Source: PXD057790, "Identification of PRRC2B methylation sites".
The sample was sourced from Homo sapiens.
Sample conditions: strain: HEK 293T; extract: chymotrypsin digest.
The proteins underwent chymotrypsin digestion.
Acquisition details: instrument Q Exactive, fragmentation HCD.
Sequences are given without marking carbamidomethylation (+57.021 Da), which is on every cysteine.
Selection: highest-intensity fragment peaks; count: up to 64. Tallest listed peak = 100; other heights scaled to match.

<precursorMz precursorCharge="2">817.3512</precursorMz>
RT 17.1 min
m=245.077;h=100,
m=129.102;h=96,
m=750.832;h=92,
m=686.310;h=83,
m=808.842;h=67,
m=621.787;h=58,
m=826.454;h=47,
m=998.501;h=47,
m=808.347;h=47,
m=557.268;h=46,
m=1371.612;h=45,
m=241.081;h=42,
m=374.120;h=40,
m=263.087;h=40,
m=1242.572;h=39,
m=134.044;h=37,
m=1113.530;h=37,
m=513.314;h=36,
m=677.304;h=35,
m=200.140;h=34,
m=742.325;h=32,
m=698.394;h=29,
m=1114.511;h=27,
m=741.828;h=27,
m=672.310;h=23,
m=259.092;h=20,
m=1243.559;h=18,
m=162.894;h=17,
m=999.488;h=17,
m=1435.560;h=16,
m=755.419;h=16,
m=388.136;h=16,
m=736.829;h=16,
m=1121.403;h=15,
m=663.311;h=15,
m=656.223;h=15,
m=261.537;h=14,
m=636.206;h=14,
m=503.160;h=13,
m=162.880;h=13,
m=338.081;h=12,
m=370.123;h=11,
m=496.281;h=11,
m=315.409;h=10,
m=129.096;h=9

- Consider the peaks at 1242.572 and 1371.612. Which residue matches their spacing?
  The interval measures 129.040 and matches glutamate (E), residue mass 129.043.

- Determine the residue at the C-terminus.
  Aspartate, symbol D.

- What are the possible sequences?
  AKKGQGGAGAGDDEEED (high, 99%)

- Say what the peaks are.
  {"134.04": "y1", "200.14": "b2", "241.08": "internal EE-H2O", "245.08": "y2-H2O", "259.09": "internal EE", "263.09": "y2", "370.12": "internal EEE-H2O", "374.12": "y3-H2O", "388.14": "internal EEE", "503.16": "y4-H2O", "513.31": "b5", "557.27": "b13(2+)", "621.79": "b14(2+)", "636.21": "y5", "677.30": "b15-H2O(2+)", "686.31": "b15(2+)", "698.39": "b8", "741.83": "b16-H2O(2+)", "742.33": "b16-NH3(2+)", "750.83": "b16(2+)", "755.42": "b9", "808.35": "prec-H2O(2+)", "808.84": "prec-NH3(2+)", "826.45": "b10", "998.50": "b12", "1113.53": "b13", "1242.57": "b14", "1371.61": "b15"}